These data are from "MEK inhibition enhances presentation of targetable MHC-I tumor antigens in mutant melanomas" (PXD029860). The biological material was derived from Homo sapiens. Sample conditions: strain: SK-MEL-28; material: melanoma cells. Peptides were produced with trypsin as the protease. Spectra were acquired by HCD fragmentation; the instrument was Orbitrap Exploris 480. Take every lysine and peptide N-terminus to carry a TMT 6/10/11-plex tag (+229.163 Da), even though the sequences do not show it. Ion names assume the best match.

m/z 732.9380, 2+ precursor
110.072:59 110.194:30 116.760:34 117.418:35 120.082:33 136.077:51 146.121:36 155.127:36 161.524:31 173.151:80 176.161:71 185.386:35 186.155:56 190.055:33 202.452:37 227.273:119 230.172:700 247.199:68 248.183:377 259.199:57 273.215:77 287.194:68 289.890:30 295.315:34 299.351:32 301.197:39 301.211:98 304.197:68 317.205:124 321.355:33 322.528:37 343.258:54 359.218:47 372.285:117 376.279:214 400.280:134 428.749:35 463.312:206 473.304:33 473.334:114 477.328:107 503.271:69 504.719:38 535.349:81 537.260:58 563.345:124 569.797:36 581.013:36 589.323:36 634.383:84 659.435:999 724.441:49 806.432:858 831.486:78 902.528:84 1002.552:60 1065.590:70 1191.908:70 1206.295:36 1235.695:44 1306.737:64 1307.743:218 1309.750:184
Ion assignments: 376.279 y1 +K, 463.312 y2 +S, 659.435 y4 +PV, 831.486 y6 +GD, 902.528 y7 +A, 1065.590 y8 +Y, 287.194 b1 +G, 400.280 b2 +L, 563.345 b3 +Y, 634.383 b4 +A, 806.432 b6 +GD, 1002.552 b8 +PV, 259.199 a1, 372.285 a2, 535.349 a3, 136.077 imm. Y, 230.172 tag ion
Peptide candidates:
- GLYAGDPVSK - 99%
PTMs: only the fixed ones
Molecular formula: C61[13C]8H111N13[15N]2O19
Monoisotopic mass: 1463.8390 Da
Intensity explained: 57%
Protein's organism: Homo sapiens
Observed mass: 1463.861 Da
Residues whose order the peaks leave open: G5-D6, P7-V8